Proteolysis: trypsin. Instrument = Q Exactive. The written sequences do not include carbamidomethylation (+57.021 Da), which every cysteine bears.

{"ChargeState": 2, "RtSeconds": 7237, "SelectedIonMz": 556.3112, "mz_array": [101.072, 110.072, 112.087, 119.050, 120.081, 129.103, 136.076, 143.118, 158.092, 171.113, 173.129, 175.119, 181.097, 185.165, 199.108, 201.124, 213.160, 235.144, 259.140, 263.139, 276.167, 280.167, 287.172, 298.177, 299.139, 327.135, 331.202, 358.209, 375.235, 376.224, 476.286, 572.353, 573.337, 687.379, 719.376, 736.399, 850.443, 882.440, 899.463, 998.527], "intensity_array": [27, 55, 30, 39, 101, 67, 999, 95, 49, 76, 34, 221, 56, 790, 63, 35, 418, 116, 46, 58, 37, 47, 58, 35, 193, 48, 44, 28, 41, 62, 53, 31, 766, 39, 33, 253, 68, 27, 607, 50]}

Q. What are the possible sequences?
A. LVYYPTVTR
ID confidence: confident, 99%
Other candidates: none found

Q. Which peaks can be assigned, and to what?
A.
112.087: imm R-17
136.076: imm Y
158.092: y1-17
171.113: int(PT-28)
173.129: int(TV-28)
175.119: y1
181.097: int(PT-18)
185.165: a2
199.108: int(PT)
201.124: int(TV)
213.160: b2
235.144: int(VY-28)
259.140: y2-17
263.139: int(VY)
276.167: y2
280.167: int(PTV-18)
287.172: y5^2+
298.177: int(PTV)
299.139: int(YY-28)
327.135: int(YY)
358.209: b3-18
375.235: y3
376.224: b3
476.286: y4
573.337: y5
719.376: b6-18
736.399: y6
882.440: y7-17
899.463: y7
998.527: y8

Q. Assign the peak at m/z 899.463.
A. It is y7 at m/z 899.463: the last 7 residues (YYPTVTR), charge 1+.

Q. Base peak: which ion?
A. m/z: 136.076 | Ion: imm Y | Description: the immonium ion of tyrosine

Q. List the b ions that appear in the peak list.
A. b2 and b3.

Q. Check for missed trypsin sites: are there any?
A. Zero.